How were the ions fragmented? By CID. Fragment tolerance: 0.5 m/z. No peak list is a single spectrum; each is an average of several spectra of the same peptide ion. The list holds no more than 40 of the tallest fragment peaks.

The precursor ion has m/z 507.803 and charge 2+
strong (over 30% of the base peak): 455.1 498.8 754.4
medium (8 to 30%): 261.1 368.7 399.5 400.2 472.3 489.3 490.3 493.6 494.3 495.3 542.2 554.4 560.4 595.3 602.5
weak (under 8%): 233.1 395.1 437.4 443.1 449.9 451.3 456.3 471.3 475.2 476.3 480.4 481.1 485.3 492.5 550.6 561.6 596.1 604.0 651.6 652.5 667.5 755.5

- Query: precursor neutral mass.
  1013.591 Da, calculated as (m/z − 1.00728) × 2.

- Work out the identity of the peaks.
  455.1 y5, 554.4 y6, 667.5 y7, 754.4 y8, 451.3 y9²⁺, 261.1 b2, 560.4 b5, 542.2 b5-H2O, 233.1 a2, 498.8 precursor-H2O²⁺, 456.3 y5 13C, 755.5 y8 13C

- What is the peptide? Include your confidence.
  IFSLVPGPGK (confidence 99%)

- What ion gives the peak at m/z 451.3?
  The signal at m/z 451.3 corresponds to y9²⁺, namely the last 9 residues (FSLVPGPGK), charge 2+.

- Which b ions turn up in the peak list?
  b2 and b5.